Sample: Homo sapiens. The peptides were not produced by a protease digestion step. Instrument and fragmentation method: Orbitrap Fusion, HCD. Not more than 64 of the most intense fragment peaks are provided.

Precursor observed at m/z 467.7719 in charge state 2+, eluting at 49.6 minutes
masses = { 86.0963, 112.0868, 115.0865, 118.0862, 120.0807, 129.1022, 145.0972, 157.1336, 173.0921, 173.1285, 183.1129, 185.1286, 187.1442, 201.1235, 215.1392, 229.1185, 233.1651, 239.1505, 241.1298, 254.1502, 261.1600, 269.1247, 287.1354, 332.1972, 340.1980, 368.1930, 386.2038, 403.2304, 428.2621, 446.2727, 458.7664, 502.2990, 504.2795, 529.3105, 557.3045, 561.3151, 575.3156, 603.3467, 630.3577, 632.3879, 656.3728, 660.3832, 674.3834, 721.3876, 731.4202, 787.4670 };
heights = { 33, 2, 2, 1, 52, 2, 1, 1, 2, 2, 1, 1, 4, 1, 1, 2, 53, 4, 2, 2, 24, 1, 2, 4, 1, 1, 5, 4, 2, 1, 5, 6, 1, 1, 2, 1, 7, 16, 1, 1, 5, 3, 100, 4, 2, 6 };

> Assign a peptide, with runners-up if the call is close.
FIATVREV
Reliability: 0.99

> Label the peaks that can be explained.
{"86.0963": "immonium L/I", "112.0868": "immonium R-NH3", "118.0862": "y1", "120.0807": "immonium F", "145.0972": "int AT-CO", "157.1336": "int IA-CO", "173.0921": "int AT", "173.1285": "int TV-CO", "183.1129": "int TV-H2O", "185.1286": "int IA", "201.1235": "int TV", "229.1185": "y2-H2O", "233.1651": "a2", "261.1600": "b2", "332.1972": "b3", "386.2038": "y3-NH3", "403.2304": "y3", "428.2621": "int ATVR", "458.7664": "parent-H2O²⁺", "502.2990": "y4", "603.3467": "y5", "656.3728": "y6-H2O", "674.3834": "y6", "787.4670": "y7"}

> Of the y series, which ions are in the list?
y1, y3, y4, y5, y6 and y7.

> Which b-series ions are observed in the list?
b2 and b3.